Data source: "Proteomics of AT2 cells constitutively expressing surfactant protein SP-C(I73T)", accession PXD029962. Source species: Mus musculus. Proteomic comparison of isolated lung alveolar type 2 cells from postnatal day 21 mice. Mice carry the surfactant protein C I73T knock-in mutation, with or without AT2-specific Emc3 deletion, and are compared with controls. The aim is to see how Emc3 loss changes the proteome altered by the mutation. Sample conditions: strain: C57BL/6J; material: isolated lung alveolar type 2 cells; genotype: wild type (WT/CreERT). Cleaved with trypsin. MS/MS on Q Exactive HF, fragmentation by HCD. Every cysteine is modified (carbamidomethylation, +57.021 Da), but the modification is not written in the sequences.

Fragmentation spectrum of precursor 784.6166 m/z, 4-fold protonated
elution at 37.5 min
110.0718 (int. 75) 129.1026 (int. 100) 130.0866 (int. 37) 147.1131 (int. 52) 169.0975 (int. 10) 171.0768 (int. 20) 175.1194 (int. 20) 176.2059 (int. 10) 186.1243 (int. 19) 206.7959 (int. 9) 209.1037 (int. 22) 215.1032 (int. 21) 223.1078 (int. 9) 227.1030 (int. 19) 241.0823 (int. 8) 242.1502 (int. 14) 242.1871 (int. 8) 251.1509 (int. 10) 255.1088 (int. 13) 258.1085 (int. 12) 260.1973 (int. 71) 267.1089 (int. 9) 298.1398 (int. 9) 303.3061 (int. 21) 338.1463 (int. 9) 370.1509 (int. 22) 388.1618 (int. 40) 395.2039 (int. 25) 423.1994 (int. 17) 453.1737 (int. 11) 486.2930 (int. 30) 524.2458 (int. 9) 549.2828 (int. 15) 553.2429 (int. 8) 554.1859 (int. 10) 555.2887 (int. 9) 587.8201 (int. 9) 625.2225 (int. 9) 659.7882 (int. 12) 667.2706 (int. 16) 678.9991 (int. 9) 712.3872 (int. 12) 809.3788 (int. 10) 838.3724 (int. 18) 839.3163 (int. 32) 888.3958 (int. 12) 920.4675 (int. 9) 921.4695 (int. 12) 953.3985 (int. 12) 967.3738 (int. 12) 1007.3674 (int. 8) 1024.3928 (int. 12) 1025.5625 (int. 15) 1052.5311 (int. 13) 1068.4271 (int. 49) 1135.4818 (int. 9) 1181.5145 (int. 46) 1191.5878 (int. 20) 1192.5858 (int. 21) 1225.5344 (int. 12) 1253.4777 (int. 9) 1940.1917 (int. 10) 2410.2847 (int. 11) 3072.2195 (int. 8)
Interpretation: VDAHEN[Deamidated]GDQGKLQEETGEEEARPEPELK, probability 90%
Modified residues: deamidation on N6
Formula: C129H203N37O54
Precursor mass error: +3.1 ppm
Matched intensity: 45%
Bonds covered: 10 of 27
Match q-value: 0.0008
Protein: Chloride intracellular channel protein 6 (Clic6, Q8BHB9)
Location: 262-289
Fragment assignments: imm. H = 110.07, y1-H2O = 129.10, y1-NH3 = 130.09, y1 = 147.11, b2 = 215.10, y2-H2O = 242.19, y2 = 260.20, int(AHE) = 338.15, a4 = 395.20, b4 = 423.20, int(DAHE) = 453.17, y4 = 486.29, b6 = 667.27, y6 = 712.39, b8 = 839.32, b9 = 967.37, b10-NH3 = 1007.37, b10 = 1024.39